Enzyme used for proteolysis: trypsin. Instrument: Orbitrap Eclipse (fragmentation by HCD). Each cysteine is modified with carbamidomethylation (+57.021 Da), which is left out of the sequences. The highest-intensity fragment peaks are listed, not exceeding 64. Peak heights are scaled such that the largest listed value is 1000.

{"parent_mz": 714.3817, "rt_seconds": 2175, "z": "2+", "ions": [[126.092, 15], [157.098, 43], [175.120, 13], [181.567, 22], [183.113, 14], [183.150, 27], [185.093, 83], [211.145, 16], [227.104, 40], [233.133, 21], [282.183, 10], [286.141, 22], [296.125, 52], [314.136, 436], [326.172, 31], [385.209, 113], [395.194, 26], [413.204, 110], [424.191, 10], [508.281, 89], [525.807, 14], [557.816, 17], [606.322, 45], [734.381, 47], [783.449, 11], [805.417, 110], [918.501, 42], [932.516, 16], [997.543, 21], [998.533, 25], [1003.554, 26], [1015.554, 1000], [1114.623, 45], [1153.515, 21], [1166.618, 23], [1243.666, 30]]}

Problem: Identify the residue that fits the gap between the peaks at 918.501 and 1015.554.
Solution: A difference of 97.053 is observed; it matches proline (P), residue mass 97.053.

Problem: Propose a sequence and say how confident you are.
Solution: SPEVPIAQGTSVSR
Reliability: 99%

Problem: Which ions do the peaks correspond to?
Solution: 175.120 is y1+; 606.322 is y6+; 734.381 is y7+; 805.417 is y8+; 918.501 is y9+; 1015.554 is y10+; 508.281 is y10++; 1114.623 is y11+; 557.816 is y11++; 1243.666 is y12+; 185.093 is b2+; 314.136 is b3+; 413.204 is b4+; 1166.618 is b12+; 997.543 is y10-H2O+; 998.533 is y10-NH3+; 296.125 is b3-H2O+; 395.194 is b4-H2O+; 157.098 is a2+; 286.141 is a3+; 385.209 is a4+; 183.150 is internal-PI-CO; 211.145 is internal-PI; 227.104 is internal-PE; 282.183 is internal-PIA; 326.172 is internal-PEV

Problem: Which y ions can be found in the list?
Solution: y1, y6, y7, y8, y9, y10, y11 and y12.

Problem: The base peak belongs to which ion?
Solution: m/z 1015.554 is assigned as y10+, that is, the last 10 residues (PIAQGTSVSR), charge 1+.

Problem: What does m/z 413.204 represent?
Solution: m/z 413.204 is assigned as b4+, that is, the first 4 residues (SPEV), charge 1+.

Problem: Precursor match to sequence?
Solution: The error is +5.1 ppm relative to the theoretical m/z of 714.3781.